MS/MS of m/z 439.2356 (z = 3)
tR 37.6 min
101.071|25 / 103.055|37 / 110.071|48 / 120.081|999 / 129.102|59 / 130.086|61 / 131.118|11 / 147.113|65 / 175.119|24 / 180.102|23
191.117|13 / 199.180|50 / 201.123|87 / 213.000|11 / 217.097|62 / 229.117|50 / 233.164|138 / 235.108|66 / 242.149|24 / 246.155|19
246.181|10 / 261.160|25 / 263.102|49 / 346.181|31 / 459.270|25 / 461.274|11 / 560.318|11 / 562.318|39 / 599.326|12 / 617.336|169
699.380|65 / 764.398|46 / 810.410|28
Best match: FDLLQHTNTVK - likely; alternatively FDILQHTNTVK - unlikely
I/L variants: identical fragment masses.
Precursor neutral mass: 1314.685 Da
Identified fragments, taking the likeliest candidate: Imm-Q 101.071 | Imm-H 110.071 | Imm-F 120.081 | y1-H2O 129.102 | y1-NH3 130.086 | y1 147.113 | int. TV 201.123 | int. DL 229.117 | a2 235.108 | int. LQ 242.149 | y2 246.181 | b2 263.102 | y4 461.274 | y5 562.318 | b5-H2O 599.326 | b5 617.336 | y6 699.380 | y7-NH3 810.410

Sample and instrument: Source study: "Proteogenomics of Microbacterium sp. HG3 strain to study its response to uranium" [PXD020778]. The sample was obtained from Microbacterium sp. The sample: strain: HG3. Protease for the digest: trypsin. Mass spectrometer used: Q Exactive HF.